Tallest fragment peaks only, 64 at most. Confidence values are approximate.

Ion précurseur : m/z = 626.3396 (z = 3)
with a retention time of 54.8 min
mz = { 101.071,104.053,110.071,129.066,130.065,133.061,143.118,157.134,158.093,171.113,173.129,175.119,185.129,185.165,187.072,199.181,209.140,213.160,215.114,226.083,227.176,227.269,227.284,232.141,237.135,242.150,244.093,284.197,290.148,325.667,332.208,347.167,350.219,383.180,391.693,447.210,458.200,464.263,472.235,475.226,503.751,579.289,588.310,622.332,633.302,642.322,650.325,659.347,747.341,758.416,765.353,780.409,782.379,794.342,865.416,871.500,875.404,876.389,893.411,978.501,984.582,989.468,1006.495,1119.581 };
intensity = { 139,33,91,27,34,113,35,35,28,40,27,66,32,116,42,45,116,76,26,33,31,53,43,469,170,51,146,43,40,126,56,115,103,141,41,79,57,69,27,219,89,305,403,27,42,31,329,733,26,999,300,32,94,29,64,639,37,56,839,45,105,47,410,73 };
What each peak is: 175.119 [y1+], 232.141 [y2+], 347.167 [y3+], 475.226 [y4+], 588.310 [y5+], 659.347 [y6+], 758.416 [y7+], 871.500 [y8+], 984.582 [y9+], 237.135 [b2+], 350.219 [b3+], 464.263 [b4+], 579.289 [b5+], 290.148 [b5++], 650.325 [b6+], 325.667 [b6++], 765.353 [b7+], 383.180 [b7++], 893.411 [b8+], 447.210 [b8++], 1006.495 [b9+], 503.751 [b9++], 1119.581 [b10+], 158.093 [y1-NH3+], 215.114 [y2-NH3+], 458.200 [y4-NH3+], 642.322 [y6-NH3+], 332.208 [b3-H2O+], 633.302 [b6-NH3+], 747.341 [b7-H2O+], 875.404 [b8-H2O+], 876.389 [b8-NH3+], 989.468 [b9-NH3+], 209.140 [a2+], 622.332 [a6+], 865.416 [a8+], 978.501 [a9+], 143.118 [int(VA-CO)], 157.134 [int(AL-CO)], 171.113 [int(VA)], 185.129 [int(AL)], 185.165 [int(VI-CO)], 187.072 [int(DA)], 199.181 [int(II-CO)], 213.160 [int(VI)], 227.176 [int(II)], 242.150 [int(QI)], 244.093 [int(DQ)], 284.197 [int(IVA)], 101.071 [imm. Q], 110.071 [imm. H]
First choice: HVINDADQIIVALQDGR [fairly high, 90%]
Modified residues: none
Calculated mass: 1875.9803 Da
Mass error: +8.9 ppm
Bond coverage: 15 of 16

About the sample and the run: Cleavage enzyme: trypsin. Tandem mass spectra were obtained by HCD.